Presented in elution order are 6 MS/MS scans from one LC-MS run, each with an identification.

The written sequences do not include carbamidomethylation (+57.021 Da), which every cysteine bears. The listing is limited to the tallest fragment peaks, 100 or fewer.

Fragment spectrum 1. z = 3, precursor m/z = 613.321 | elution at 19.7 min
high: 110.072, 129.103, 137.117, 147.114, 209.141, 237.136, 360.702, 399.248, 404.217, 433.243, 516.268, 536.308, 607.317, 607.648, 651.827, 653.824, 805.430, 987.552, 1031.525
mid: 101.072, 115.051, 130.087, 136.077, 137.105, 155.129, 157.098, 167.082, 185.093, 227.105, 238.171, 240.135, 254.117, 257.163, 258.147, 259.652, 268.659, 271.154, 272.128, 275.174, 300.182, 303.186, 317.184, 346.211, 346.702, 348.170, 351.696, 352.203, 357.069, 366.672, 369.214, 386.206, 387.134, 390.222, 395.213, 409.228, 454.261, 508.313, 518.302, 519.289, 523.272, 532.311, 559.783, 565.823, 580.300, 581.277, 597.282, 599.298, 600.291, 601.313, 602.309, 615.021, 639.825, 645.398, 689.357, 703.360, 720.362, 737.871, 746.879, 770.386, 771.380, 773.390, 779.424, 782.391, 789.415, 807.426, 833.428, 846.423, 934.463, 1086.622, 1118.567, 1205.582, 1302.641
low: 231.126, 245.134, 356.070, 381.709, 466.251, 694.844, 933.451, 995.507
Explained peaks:
- y1+ +K, 147.114
- y2+ +Q, 275.174
- y3+ +A, 346.211
- y4+ +S, 433.243
- y5+ +V, 532.311
- y6+ +L, 645.398
- y7+ +C, 805.430
- y8+ +E, 934.463
- y9+ +P, 1031.525
- y9++, 516.268
- y10+ +S, 1118.567
- y10++, 559.783
- y11+ +S, 1205.582
- y12+ +P, 1302.641
- y12++, 651.827
- y13++ +H, 720.362
- y14+++ +K, 523.272
- b2+ +NR, 271.154
- b3+ +K, 399.248
- b4+ +H, 536.308
- b4++, 268.659
- b5++ +P, 317.184
- b6++ +S, 360.702
- b7+ +S, 807.426
- b7++, 404.217
- b10++ +PEC, 597.282
- b11++ +L, 653.824
- b12++ +V, 703.360
- b13++ +S, 746.879
- b14++ +A, 782.391
- b15++ +Q, 846.423
- y1-H2O+, 129.103
- y1-NH3+, 130.087
- y2-H2O+, 257.163
- y2-NH3+, 258.147
- b4-H2O+, 518.302
- b4-H2O++, 259.652
- b6-H2O++, 351.696
- b7-H2O+, 789.415
- b7-H2O++, 395.213
- b12-NH3++, 694.844
- b13-H2O++, 737.871
- b14-H2O++, 773.390
- a4+, 508.313
- precursor-H2O+++, 607.317
- precursor-NH3+++, 607.648
- int(PS-CO), 157.098
- int(PS-H2O), 167.082
- int(PS), 185.093
- int(PE), 227.105
- int(PSS-H2O), 254.117
- int(PSS), 272.128
- int(VSAQ), 386.206
- int(PEC), 387.134
- Q immonium, 101.072
- H immonium, 110.072
Ranking:
* NRKHPSSPECLVSAQK - 0.99
Calculated monoisotopic mass: 1836.9265 Da
Backbone bonds with an ion: 14 of 15
Organism: Homo sapiens

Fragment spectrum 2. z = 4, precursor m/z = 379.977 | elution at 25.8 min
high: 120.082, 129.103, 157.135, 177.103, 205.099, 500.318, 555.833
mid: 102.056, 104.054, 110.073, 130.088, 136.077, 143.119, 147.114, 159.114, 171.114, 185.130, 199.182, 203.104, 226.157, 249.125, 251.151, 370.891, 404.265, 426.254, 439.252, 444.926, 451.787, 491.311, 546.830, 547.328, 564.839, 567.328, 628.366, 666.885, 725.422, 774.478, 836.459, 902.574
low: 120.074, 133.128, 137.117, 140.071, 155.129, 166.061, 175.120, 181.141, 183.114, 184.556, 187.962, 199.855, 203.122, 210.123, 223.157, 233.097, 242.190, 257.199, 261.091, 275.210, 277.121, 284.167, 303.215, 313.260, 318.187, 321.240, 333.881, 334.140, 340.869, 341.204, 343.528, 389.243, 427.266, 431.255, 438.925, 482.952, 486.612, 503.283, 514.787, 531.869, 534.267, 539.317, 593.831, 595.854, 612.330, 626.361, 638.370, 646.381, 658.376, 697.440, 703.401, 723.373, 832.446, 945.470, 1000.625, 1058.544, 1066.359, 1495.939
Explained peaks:
- y1+ +K, 147.114
- y2+ +K, 275.210
- y5+ +EEI, 646.381
- y6+ +K, 774.478
- y7+ +K, 902.574
- y7++, 451.787
- y8++ +P, 500.318
- y8+++, 333.881
- y9++ +E, 564.839
- y10++ +F, 638.370
- y11++ +G, 666.885
- y11+++, 444.926
- b2+ +AL, 185.130
- y1-H2O+, 129.103
- y1-NH3+, 130.088
- y2-H2O+, 257.199
- y5-H2O+, 628.366
- y8-H2O++, 491.311
- y9-H2O++, 555.833
- y11-NH3++, 658.376
- a2+, 157.135
- int(LG-CO), 143.119
- int(LG), 171.114
- int(GF-CO), 177.103
- int(GF), 205.099
- int(PK), 226.157
- int(IK), 242.190
- int(FE-CO), 249.125
- int(FE), 277.121
- int(GFE), 334.140
- int(PKKEEI), 725.422
- E immonium, 102.056
- F immonium, 120.082
Ranking:
* ALGFEPKKEEIKK - 0.99
Calculated monoisotopic mass: 1515.8661 Da
Backbone bonds with an ion: 9 of 12
Organism: Homo sapiens

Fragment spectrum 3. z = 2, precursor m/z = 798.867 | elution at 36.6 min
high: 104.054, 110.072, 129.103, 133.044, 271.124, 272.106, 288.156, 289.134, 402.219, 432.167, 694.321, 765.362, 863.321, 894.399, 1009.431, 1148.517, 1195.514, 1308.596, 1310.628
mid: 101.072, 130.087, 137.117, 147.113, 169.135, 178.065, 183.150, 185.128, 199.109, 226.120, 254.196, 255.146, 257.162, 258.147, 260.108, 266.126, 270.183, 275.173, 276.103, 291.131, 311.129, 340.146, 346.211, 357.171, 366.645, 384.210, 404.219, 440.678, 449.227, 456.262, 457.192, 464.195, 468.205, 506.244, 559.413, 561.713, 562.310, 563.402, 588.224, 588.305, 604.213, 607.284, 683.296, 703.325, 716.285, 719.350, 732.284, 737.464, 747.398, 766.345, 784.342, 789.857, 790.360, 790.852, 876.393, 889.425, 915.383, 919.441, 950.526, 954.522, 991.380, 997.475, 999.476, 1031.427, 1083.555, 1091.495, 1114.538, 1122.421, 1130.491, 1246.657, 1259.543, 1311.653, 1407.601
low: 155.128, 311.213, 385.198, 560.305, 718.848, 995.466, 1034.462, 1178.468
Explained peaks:
- y1+ +K, 147.113
- y2+ +Q, 275.173
- y3+ +A, 346.211
- y4+ +C, 506.244
- y5+ +T, 607.284
- y6+ +S, 694.321
- y7+ +A, 765.362
- y8+ +E, 894.399
- y9+ +D, 1009.431
- y10+ +W, 1195.514
- y11+ +L, 1308.596
- y12++ +K, 718.848
- b2+ +CK, 289.134
- b3+ +L, 402.219
- b4+ +W, 588.305
- b5+ +D, 703.325
- b9+, 1091.495
- y1-H2O+, 129.103
- y1-NH3+, 130.087
- y2-H2O+, 257.162
- y2-NH3+, 258.147
- y8-H2O+, 876.393
- y10-NH3+, 1178.468
- b2-H2O+, 271.124
- b2-NH3+, 272.106
- b3-H2O+, 384.210
- b3-NH3+, 385.198
- a1+, 133.044
- a4+, 560.305
- precursor-H2O++, 789.857
- precursor-NH3++, 790.360
- Q immonium, 101.072
Ranking:
* CKLWDEASTCAQK - 0.99
Calculated monoisotopic mass: 1595.7072 Da
Backbone bonds with an ion: 12 of 12
Organism: Homo sapiens

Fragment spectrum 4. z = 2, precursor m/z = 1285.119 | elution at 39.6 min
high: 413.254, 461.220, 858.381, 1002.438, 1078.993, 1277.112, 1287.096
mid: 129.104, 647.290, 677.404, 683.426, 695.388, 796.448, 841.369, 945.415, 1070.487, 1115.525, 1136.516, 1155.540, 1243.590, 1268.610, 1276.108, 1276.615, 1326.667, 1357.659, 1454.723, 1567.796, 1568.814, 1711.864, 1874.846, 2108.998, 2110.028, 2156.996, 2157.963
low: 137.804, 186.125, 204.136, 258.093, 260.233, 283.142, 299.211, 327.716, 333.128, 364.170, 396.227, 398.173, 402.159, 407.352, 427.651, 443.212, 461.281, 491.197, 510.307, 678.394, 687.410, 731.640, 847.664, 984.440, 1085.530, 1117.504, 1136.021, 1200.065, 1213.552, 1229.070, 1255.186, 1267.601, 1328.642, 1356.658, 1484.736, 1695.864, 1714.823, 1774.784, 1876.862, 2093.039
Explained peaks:
- y2+ +GK, 204.136
- y3+ +C, 364.170
- y4+ +P, 461.220
- y6+ +GE, 647.290
- y8+ +PN, 858.381
- y9+ +S, 945.415
- y10+ +G, 1002.438
- y11+ +L, 1115.525
- y12+ +Q, 1243.590
- y13+ +L, 1356.658
- y14+ +Q, 1484.736
- y17+ +TCE, 1874.846
- y20+ +PGQ, 2156.996
- y20++, 1078.993
- y21++ +N, 1136.021
- y22++ +K, 1200.065
- b3+ +IGK, 299.211
- b4+ +N, 413.254
- b5+ +P, 510.307
- b7+ +GQ, 695.388
- b8+ +T, 796.448
- b10+ +CE, 1085.530
- b11+ +Q, 1213.552
- b12+ +L, 1326.667
- b13+ +Q, 1454.723
- b14+ +L, 1567.796
- b16+ +GS, 1711.864
- b20+, 2108.998
- y1-H2O+, 129.104
- y2-H2O+, 186.125
- y4-H2O+, 443.212
- y8-NH3+, 841.369
- y10-H2O+, 984.440
- y20-NH3++, 1070.487
- b4-NH3+, 396.227
- precursor-H2O++, 1276.108
- precursor-NH3++, 1276.615
- int(PC), 258.093
- int(PGQ), 283.142
- int(PNGE), 398.173
- y21++ M+1, 1136.516
- precursor-NH3++ M+1, 1277.112
- y13+ M+1, 1357.659
Ranking:
* IGKNPGQTCEQLQLGSPNGEPCGK - 0.99
Calculated monoisotopic mass: 2568.2061 Da
Backbone bonds with an ion: 17 of 23
Organism: Homo sapiens

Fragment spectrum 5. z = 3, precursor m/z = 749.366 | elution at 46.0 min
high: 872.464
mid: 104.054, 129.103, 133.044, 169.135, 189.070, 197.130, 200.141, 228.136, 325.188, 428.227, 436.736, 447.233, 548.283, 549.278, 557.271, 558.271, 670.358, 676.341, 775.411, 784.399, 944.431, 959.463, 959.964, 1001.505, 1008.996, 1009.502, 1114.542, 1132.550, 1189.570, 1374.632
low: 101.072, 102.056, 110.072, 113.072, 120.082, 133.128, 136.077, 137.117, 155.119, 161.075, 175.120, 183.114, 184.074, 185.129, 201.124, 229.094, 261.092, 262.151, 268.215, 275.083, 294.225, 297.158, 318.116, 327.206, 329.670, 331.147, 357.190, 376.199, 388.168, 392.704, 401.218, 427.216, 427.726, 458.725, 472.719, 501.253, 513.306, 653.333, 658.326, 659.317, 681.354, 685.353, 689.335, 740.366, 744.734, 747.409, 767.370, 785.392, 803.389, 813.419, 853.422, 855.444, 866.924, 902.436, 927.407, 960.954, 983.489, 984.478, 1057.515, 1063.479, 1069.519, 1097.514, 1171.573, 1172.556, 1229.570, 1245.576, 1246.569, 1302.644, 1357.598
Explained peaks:
- y1+ +R, 175.120
- y2+ +S, 262.151
- y3+ +N, 376.199
- y4+ +A, 447.233
- y5+ +T, 548.283
- y6+ +Q, 676.341
- y7+ +V, 775.411
- y8+ +P, 872.464
- y8++, 436.736
- y9+ +E, 1001.505
- y9++, 501.253
- y10+ +M, 1132.550
- y11+ +G, 1189.570
- y12+ +L, 1302.644
- y18++, 1009.502
- b2+ +NN, 229.094
- b3+ +K, 357.190
- b4+ +A, 428.227
- b5+ +E, 557.271
- b6+ +L, 670.358
- b7+ +N, 784.399
- b7++, 392.704
- b8+ +C, 944.431
- b8++, 472.719
- b9+ +L, 1057.515
- b10+ +G, 1114.542
- b11+ +M, 1245.576
- b12+ +E, 1374.632
- y6-H2O+, 658.326
- y6-NH3+, 659.317
- y6-H2O++, 329.670
- y8-NH3+, 855.444
- y8-H2O++, 427.726
- y9-H2O+, 983.489
- y9-NH3+, 984.478
- b6-NH3+, 653.333
- b7-NH3+, 767.370
- b8-NH3+, 927.407
- b10-NH3+, 1097.514
- b12-NH3+, 1357.598
- int(GM-CO), 161.075
- int(PV-CO), 169.135
- int(GM), 189.070
- int(PV), 197.130
- int(KA), 200.141
- int(LN), 228.136
- int(ME), 261.092
- int(NC), 275.083
- int(GME), 318.116
- int(PVQ), 325.188
- int(CLG), 331.147
- int(LNC), 388.168
- Q immonium, 101.072
- E immonium, 102.056
- M immonium, 104.054
- C(cam) immonium, 133.044
- b11+ M+1, 1246.569
Ranking:
* NNKAELNCLGMEPVQTANSR - 0.99
Calculated monoisotopic mass: 2245.0579 Da
Backbone bonds with an ion: 18 of 19
Organism: Homo sapiens

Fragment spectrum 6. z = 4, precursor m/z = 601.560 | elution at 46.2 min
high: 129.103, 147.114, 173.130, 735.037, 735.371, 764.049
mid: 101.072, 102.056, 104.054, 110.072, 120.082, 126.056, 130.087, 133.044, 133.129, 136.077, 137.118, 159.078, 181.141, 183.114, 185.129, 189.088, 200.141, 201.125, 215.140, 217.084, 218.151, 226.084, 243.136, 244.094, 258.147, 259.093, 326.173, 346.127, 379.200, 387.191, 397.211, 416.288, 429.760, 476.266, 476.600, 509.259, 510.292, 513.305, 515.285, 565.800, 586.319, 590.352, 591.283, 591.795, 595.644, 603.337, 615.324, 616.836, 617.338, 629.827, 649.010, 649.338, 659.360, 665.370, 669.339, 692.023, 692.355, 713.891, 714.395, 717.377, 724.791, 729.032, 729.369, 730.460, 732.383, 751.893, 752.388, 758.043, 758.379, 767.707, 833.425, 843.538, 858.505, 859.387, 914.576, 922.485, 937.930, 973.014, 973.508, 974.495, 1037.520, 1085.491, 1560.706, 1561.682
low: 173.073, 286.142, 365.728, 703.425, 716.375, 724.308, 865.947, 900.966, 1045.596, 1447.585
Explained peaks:
- y1+ +K, 147.114
- y2+ +A, 218.151
- y4+ +VV, 416.288
- y7+ +KAD, 730.460
- y7++, 365.728
- y8+ +L, 843.538
- y9+ +A, 914.576
- y10+ +M, 1045.596
- y11++ +C, 603.337
- y13++ +PE, 716.375
- y14++ +A, 751.893
- y17++ +NAR, 922.485
- y17+++, 615.324
- y18++ +T, 973.014
- y18+++, 649.010
- y19++ +E, 1037.520
- y19+++, 692.023
- y20+++ +E, 735.037
- y21+++ +S, 764.049
- b2+ +IS, 201.125
- b14+, 1560.706
- b20+++, 729.369
- y1-H2O+, 129.103
- y1-NH3+, 130.087
- y2-H2O+, 200.141
- y5-H2O+, 513.305
- b2-H2O+, 183.114
- b11-NH3++, 591.283
- a2+, 173.130
- int(ADV), 286.142
- int(SEE), 346.127
- E immonium, 102.056
- M immonium, 104.054
- C(cam) immonium, 133.044
- y19+++ M+1, 692.355
- y20+++ M+1, 735.371
- y14++ M+1, 752.388
- y18++ M+1, 973.508
Ranking:
* ISEETNARAPECMALKADVVAK - 0.99
Calculated monoisotopic mass: 2402.1934 Da
Backbone bonds with an ion: 15 of 21
Organism: Homo sapiens

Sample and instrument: The sample was taken from Homo sapiens. The sample: extract: whole proteome; method: triplex SILAC (light/medium/heavy), basic reversed-phase fractionation, Q Exactive; silac mix: light DMSO, medium lenalidomide 1 uM, heavy lenalidomide 10 uM; fraction: 22. Protein digestion was performed with trypsin. For these spectra the fragmentation method was HCD.